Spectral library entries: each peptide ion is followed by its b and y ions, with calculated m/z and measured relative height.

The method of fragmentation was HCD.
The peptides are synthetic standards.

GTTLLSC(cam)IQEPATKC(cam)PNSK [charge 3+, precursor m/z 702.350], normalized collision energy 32
147.113 8 y1+
159.076 10 b2+
234.145 10 y2+
260.124 14 b3+
348.188 4 y3+
373.208 20 b4+
445.241 28 y4+
486.292 6 b5+
501.755 25 y9++
566.277 6 y10++
605.271 20 y5+
630.306 8 y11++
686.848 17 y12++
733.355 10 b7+
733.366 10 y6+
766.863 19 y13++
810.379 82 y14++
834.414 9 y7+
866.921 47 y15++
905.451 8 y8+
923.464 9 y16++
973.987 6 y17++
1002.504 100 y9+
1131.546 22 y10+
1259.605 15 y11+

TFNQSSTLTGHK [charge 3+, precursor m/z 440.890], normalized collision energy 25
147.113 5 y1+
221.624 4 y4++
249.123 34 b2+
278.166 7 y5++
284.172 5 y2+
328.690 6 y6++
341.193 13 y3+
363.166 2 b3+
372.206 4 y7++
415.722 7 y8++
442.241 46 y4+
479.751 12 y9++
491.225 6 b4+
536.773 100 y10++
555.325 28 y5+
578.257 5 b5+
610.307 30 y11++
656.373 23 y6+
743.405 22 y7+
766.337 2 b7+
830.437 48 y8+
958.495 3 y9+

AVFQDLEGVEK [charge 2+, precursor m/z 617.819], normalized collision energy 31
147.113 36 y1+
171.113 62 b2+
276.155 13 y2+
318.181 9 b3+
375.224 3 y3+
432.245 33 y4+
459.232 11 y8++
532.767 31 y9++
561.288 41 y5+
674.372 30 y6+
789.399 100 y7+
917.457 40 y8+
959.483 6 b9+
1064.526 62 y9+

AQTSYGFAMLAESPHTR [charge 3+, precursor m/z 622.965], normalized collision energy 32
175.119 13 y1+
200.103 68 b2+
207.116 4 y3++
255.643 5 y4++
276.167 7 y2+
299.159 6 y5++
301.151 12 b3+
363.680 2 y6++
388.183 1 b4+
399.199 7 y7++
413.226 6 y3+
455.741 7 y8++
510.278 44 y4+
521.261 6 y9++
556.779 5 y10++
597.310 58 y5+
608.267 2 b6+
630.314 2 y11++
658.824 5 y12++
726.353 56 y6+
783.872 2 y14++
796.364 2 b15++
797.390 100 y7+
826.373 4 b8+
834.396 3 y15++
910.474 54 y8+
957.413 2 b9+
1041.515 32 y9+
1112.552 26 y10+
1259.620 5 y11+
1316.642 8 y12+

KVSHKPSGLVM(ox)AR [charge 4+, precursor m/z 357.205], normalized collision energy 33
175.119 58 y1+
197.099 7 y3++
226.634 1 b4++
228.171 5 b2+
246.156 62 y2+
246.634 10 y4++
290.682 3 b5++
315.203 3 b3+
371.206 1 y10+++
382.724 3 b7++
393.191 100 y3+
411.235 13 b8++
452.262 27 b4+
467.777 38 b9++
492.260 18 y4+
517.311 6 b10++
580.357 5 b5+
662.365 1 y6+
749.397 2 y7+
764.441 1 b7+
821.463 2 b8+
934.547 1 b9+

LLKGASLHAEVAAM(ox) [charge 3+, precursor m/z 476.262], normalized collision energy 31
166.053 100 y1+
227.175 14 b2+
237.090 29 y2+
308.127 3 y3+
355.270 1 b3+
410.756 15 b8++
412.292 1 b4+
446.274 15 b9++
483.329 1 b5+
508.247 2 y10++
510.795 68 b10++
560.330 38 b11++
570.361 1 b6+
595.848 37 b12++
631.367 8 b13++
683.445 5 b7+
820.504 2 b8+
891.541 2 b9+
1020.584 2 b10+
1119.652 1 b11+
1190.689 1 b12+

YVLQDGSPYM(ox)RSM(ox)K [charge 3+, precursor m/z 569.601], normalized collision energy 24
147.113 1 y1+
263.139 25 b2+
376.223 3 b3+
472.720 2 y7++
504.282 1 b4+
516.236 1 y8++
544.747 7 y9++
602.260 16 y10++
619.309 1 b5+
666.290 23 y11++
722.832 100 y12++
772.366 8 y13++
944.433 2 y7+
1088.486 1 y9+
1203.513 1 y10+